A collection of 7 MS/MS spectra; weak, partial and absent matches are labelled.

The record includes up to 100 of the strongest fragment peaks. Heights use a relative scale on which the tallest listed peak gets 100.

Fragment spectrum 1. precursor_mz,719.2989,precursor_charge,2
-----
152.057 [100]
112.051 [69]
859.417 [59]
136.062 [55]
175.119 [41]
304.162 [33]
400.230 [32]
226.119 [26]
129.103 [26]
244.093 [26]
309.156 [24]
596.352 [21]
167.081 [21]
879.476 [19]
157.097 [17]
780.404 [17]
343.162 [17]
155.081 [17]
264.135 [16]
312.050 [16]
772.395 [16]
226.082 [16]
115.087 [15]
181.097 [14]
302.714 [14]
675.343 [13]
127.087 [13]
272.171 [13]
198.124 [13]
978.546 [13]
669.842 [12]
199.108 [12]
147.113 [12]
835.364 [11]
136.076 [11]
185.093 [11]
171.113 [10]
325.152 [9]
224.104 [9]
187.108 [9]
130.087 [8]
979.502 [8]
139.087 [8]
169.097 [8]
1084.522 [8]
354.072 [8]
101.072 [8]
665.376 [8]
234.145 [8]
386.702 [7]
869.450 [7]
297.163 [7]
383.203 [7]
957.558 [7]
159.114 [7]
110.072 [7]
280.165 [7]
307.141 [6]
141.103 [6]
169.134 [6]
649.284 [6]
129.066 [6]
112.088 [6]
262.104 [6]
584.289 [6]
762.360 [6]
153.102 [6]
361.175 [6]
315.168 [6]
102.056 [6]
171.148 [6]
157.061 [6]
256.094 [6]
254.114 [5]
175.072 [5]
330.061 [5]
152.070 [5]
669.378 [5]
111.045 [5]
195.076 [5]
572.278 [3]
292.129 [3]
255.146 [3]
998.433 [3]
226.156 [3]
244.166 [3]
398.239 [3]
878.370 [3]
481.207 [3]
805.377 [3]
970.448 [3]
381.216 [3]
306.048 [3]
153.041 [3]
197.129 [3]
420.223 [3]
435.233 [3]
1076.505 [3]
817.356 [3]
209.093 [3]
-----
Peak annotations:
175.12	y1 +R
304.16	y2 +E
649.28	y5 +TED
762.36	y6 +L
859.42	y7 +P
1084.52	y9 +PQ
354.07	b3 +DGT[+79.9663]
970.45	y8-NH3
584.29	y10-H3PO4²⁺
256.09	b3-H3PO4
481.21	b5-H3PO4
101.07	Q immonium
102.06	E immonium
112.09	R-NH3 immonium
Match: DGT[+79.9663]PQPLTEDER, highly likely, 90%
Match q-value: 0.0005 | Taxon: Neurospora crassa

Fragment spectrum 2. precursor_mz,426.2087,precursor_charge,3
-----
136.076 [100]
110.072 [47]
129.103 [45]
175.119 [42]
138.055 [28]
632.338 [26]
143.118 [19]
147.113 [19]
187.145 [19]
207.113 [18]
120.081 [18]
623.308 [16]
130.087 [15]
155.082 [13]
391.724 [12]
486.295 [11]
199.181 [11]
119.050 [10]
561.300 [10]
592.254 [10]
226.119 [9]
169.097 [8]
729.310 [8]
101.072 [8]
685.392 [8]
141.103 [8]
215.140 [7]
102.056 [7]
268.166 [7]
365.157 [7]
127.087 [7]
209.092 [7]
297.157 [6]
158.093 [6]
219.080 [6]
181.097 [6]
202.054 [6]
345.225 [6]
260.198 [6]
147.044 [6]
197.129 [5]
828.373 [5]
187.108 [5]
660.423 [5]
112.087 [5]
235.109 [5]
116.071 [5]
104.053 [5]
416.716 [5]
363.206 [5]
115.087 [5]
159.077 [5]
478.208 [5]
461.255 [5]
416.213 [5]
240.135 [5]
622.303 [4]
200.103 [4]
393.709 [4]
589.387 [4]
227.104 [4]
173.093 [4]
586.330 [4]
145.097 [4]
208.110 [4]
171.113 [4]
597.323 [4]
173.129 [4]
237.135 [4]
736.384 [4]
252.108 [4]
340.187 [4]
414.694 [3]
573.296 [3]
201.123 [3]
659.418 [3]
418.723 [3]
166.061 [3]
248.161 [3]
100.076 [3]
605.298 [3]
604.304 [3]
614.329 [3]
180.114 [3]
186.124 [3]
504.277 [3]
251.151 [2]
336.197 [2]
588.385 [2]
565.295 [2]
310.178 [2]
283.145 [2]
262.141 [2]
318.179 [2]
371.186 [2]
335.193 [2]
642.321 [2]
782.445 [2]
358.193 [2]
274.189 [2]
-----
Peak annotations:
147.11	y1 +K
318.18	y3 +GN
478.21	y4 +C[+57.0215]
592.25	y5 +N
729.31	y6 +H
365.16	y6²⁺
828.37	y7 +V
414.69	y7²⁺
235.11	b2 +YA
129.10	y1-H2O
130.09	y1-NH3
207.11	a2
110.07	H immonium
136.08	Y immonium
Match: YATLVHNC[+57.0215]GNK, almost certain, 99%
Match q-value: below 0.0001 | Taxon: Neurospora crassa

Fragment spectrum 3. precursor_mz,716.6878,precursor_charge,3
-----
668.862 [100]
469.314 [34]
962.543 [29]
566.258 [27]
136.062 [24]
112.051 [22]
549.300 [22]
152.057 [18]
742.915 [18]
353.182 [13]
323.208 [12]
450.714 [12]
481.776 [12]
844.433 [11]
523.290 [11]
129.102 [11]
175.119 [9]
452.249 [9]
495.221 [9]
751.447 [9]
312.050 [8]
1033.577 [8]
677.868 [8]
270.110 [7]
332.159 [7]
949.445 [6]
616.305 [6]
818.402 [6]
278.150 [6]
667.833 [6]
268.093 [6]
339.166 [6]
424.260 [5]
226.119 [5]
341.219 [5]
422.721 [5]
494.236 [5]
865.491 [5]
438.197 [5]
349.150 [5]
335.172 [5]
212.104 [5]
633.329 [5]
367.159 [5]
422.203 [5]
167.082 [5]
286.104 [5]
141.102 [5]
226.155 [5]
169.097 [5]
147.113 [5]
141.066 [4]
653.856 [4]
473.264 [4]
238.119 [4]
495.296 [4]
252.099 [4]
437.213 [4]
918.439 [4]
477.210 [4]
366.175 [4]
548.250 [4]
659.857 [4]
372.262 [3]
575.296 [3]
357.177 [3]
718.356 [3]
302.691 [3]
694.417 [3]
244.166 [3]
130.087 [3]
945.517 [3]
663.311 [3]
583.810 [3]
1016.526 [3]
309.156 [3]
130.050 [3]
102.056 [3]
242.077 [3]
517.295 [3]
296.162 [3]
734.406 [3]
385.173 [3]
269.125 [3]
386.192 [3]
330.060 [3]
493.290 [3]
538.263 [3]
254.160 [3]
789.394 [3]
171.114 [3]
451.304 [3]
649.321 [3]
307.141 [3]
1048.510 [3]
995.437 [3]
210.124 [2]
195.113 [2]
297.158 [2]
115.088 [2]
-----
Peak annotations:
147.11	y1 +K
372.26	y3 +PK
469.31	y4 +P
751.45	y7 +GPQ
865.49	y8 +N
962.54	y9 +P
481.78	y9²⁺
1033.58	y10 +A
517.30	y10²⁺
742.92	y15²⁺
130.05	b1 +[+42.0106]-S
129.10	y1-H2O
130.09	y1-NH3
451.30	y4-H2O
945.52	y9-NH3
473.26	y9-NH3²⁺
270.11	b3-H3PO4
367.16	b4-H3PO4
438.20	b5-H3PO4
495.22	b6-H3PO4
566.26	b7-H3PO4
663.31	b8-H3PO4
918.44	b11-H3PO4
102.06	a1
226.12	internal-PAG
269.13	internal-PNG
278.15	internal-PPT-H2O
296.16	internal-PPT
297.16	internal-PAGA
323.21	internal-PPK
353.18	internal-PPTG
366.18	internal-PNGP
452.25	internal-PPTGV
494.24	internal-PNGPQ
523.29	internal-PPTGVA
Match: [+42.0106]-SAS[+79.9663]PAGAPPTGVAPNGPQPPKK, more likely than not, 80%; or [+42.0106]-S[+79.9663]ASPAGAPPTGVAPNGPQPPKK, less likely, 15%
The fragments leave the site open.
Taxon: Neurospora crassa

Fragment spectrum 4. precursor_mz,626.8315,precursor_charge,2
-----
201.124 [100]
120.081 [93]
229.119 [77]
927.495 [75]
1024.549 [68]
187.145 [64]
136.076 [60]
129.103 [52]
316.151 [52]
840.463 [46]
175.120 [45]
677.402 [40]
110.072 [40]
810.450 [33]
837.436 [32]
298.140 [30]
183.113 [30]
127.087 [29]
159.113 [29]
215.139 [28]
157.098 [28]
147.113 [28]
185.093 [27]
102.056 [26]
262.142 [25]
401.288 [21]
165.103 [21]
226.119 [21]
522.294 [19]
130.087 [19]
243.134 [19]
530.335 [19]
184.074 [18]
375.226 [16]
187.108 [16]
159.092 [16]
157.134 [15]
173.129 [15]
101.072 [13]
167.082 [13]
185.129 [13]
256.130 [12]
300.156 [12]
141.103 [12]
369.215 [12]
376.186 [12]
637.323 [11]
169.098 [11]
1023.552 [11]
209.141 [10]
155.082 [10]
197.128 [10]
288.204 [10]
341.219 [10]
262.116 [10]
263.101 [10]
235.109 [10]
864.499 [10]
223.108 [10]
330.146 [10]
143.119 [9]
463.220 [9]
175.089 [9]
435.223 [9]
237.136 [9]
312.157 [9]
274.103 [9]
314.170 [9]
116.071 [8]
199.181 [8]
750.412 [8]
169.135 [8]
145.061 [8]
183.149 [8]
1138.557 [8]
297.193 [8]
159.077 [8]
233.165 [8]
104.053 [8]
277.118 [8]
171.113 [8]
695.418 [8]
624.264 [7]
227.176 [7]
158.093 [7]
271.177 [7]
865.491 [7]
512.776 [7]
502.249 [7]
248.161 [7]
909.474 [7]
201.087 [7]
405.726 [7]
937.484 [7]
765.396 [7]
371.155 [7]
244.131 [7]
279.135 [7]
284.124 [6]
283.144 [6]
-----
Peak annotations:
175.12	y1 +R
288.20	y2 +L
401.29	y3 +I
530.34	y4 +E
677.40	y5 +F
840.46	y6 +Y
927.50	y7 +S
1024.55	y8 +P
512.78	y8²⁺
229.12	b2 +VE
158.09	y1-NH3
271.18	y2-NH3
201.12	a2
624.26	internal-PSYFE
102.06	E immonium
120.08	F immonium
136.08	Y immonium
Match: VEPSYFEILR, almost certain, 99%
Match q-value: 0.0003 | Taxon: Neurospora crassa

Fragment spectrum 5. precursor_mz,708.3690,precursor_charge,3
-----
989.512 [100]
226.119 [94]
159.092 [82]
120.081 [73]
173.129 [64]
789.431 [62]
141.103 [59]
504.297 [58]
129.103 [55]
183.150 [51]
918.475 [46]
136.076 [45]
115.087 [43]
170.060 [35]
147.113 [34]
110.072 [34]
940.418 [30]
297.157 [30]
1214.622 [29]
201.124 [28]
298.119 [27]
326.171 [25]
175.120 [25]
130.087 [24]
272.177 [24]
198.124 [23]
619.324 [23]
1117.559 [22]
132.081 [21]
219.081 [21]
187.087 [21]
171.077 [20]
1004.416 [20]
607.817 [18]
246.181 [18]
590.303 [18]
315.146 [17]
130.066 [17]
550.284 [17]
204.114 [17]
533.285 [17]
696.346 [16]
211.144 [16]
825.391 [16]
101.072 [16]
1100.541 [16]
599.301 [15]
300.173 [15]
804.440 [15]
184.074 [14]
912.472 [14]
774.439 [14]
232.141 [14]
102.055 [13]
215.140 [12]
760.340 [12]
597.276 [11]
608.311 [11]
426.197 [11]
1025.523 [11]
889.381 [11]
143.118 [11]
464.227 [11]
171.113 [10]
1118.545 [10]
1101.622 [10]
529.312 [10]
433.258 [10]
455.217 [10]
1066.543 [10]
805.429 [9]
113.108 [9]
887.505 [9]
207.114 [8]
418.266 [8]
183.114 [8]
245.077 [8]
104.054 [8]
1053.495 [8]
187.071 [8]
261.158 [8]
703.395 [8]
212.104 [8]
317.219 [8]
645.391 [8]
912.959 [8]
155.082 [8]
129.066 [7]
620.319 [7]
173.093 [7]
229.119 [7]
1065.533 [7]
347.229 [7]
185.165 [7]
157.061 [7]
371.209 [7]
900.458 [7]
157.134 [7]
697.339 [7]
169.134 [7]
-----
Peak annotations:
147.11	y1 +K
246.18	y2 +V
317.22	y3 +A
418.27	y4 +T
912.47	y17²⁺
300.17	b2 +IW
371.21	b3 +A
129.10	y1-H2O
130.09	y1-NH3
201.12	y4-NH3²⁺
272.18	a2
102.06	E immonium
120.08	F immonium
136.08	Y immonium
159.09	W immonium
Match: IWALYRPFANSAEGETAVK, highly likely, 90%
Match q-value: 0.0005 | Taxon: Neurospora crassa

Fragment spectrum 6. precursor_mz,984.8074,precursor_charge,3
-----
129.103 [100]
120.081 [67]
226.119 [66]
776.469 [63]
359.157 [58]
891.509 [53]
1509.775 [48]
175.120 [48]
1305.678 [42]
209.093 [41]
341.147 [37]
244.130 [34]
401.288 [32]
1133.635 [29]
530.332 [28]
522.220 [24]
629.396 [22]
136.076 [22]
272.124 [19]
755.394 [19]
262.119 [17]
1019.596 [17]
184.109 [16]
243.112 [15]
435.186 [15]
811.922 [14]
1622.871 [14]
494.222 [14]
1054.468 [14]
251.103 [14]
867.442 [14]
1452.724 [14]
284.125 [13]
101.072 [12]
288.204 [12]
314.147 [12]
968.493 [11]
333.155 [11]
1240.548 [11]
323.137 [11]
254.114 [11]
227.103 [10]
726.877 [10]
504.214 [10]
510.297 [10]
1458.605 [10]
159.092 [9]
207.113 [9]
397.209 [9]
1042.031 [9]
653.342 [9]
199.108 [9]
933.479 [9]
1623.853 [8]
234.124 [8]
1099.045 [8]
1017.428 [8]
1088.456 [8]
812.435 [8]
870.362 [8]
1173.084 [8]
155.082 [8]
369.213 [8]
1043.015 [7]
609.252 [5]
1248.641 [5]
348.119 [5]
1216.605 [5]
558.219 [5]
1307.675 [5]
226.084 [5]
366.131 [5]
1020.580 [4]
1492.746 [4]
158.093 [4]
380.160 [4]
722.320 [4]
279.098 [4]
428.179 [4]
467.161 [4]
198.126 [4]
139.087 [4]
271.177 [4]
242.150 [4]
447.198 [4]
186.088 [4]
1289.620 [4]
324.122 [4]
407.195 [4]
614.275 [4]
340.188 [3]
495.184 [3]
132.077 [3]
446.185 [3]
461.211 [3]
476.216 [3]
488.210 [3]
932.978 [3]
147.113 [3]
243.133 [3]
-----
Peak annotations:
175.12	y1 +R
288.20	y2 +L
401.29	y3 +L
530.33	y4 +E
629.40	y5 +V
776.47	y6 +F
891.51	y7 +D
1019.60	y8 +K
510.30	y8²⁺
1133.64	y9 +N
1248.64	y10 +D
1305.68	y11 +G
653.34	y11²⁺
1452.72	y12 +F
726.88	y12²⁺
1509.78	y13 +G
755.39	y13²⁺
1622.87	y14 +L
811.92	y14²⁺
932.98	y16²⁺ +NQ
968.49	y17²⁺ +A
1042.03	y18²⁺ +F
1099.05	y19²⁺ +N
244.13	b2 +DK
359.16	b3 +D
522.22	b4 +Y
609.25	b5 +S
870.36	b7 +FN
1017.43	b8 +F
1088.46	b9 +A
722.32	b12²⁺ +NQL
158.09	y1-NH3
271.18	y2-NH3
1492.75	y13-NH3
867.44	y15-NH3²⁺
226.12	b2-H2O
227.10	b2-NH3
341.15	b3-H2O
504.21	b4-H2O
494.22	a4
186.09	internal-AN
234.12	internal-FN-CO
242.15	internal-QL
243.13	internal-EL
251.10	internal-YS
262.12	internal-FN
279.10	internal-DY
314.15	internal-ANQ
333.16	internal-NFA
348.12	internal-DYS-H2O
366.13	internal-DYS
407.20	internal-KDY
447.20	internal-NFAN
461.21	internal-FANQ
101.07	Q immonium
120.08	F immonium
136.08	Y immonium
Match: DKDYSFNFANQLGFGDNKDFVELLR, almost certain, 99%
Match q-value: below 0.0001 | Taxon: Neurospora crassa

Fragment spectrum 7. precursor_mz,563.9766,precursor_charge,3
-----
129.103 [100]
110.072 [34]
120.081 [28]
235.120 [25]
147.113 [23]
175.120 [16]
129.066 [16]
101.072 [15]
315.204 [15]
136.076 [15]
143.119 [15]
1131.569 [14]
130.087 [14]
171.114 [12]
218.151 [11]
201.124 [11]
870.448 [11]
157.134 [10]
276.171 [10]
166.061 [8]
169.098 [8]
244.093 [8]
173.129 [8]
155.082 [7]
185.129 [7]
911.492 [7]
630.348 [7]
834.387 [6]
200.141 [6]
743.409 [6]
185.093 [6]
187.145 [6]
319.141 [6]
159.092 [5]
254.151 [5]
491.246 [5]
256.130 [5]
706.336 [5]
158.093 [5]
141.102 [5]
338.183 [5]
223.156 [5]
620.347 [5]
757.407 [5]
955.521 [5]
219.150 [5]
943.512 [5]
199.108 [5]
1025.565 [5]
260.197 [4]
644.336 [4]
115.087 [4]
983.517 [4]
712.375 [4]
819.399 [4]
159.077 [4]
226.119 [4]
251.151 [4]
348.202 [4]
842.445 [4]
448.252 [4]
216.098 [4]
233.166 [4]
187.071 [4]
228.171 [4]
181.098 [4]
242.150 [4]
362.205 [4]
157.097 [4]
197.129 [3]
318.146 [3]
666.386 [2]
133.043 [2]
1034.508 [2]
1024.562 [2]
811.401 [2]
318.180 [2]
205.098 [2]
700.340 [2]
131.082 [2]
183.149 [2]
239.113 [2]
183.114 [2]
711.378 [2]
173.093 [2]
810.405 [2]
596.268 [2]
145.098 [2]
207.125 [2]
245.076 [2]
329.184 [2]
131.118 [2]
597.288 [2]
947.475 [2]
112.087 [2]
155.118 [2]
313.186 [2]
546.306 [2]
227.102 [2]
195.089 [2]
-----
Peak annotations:
147.11	y1 +K
362.21	y3 +SQ
491.25	y4 +E
706.34	y6 +SQ
834.39	y8 +GA
947.48	y9 +L
1034.51	y10 +S
1131.57	y11 +P
171.11	b2 +VA
129.10	y1-H2O
130.09	y1-NH3
173.09	y3-NH3²⁺
143.12	a2
101.07	Q immonium
120.08	F immonium
Match: VAIFKPSLGASQESQK, almost certain, 99%
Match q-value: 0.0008 | Taxon: Neurospora crassa

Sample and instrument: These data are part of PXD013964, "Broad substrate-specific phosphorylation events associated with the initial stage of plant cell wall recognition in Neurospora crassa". The sample comes from Neurospora crassa. The protease used was trypsin. Instrument of acquisition: Q Exactive.